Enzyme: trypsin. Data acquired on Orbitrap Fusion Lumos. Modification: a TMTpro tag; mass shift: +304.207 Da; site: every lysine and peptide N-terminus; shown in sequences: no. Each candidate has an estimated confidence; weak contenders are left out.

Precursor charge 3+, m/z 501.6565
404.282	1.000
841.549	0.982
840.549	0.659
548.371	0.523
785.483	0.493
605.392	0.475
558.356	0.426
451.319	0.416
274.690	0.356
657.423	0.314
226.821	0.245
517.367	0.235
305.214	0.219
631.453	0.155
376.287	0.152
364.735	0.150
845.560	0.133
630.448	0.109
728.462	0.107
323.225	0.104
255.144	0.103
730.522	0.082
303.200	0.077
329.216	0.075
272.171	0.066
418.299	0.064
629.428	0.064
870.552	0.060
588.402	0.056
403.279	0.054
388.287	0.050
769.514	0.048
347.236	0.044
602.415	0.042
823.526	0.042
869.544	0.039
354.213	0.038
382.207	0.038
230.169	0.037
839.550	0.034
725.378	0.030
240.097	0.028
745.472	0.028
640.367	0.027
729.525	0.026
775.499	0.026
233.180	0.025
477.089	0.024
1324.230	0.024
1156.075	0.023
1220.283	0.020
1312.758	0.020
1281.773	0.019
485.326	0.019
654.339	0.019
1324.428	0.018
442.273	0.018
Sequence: VPGVAGIGPK
Probability: 99%
Chemical formula: C57[13C]14H121N13[15N]4O17
Calculated mass: 1501.9477 Da
Precursor error: -0.0 ppm
Intensity explained: 53%
Bonds covered: 8 of 9
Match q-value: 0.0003
Precursor neutral mass: 1501.948 Da
What each peak is: 404.28 is b1, 548.37 is y2, 785.48 is b6, 605.39 is y3, 558.36 is b3, 451.32 is y1, 274.69 is y2++, 657.42 is b4, 305.21 is intact tag, 376.29 is a1, 728.46 is b5, 303.20 is y3++, 629.43 is a4, 382.21 is internal-PGVAG, 775.50 is y5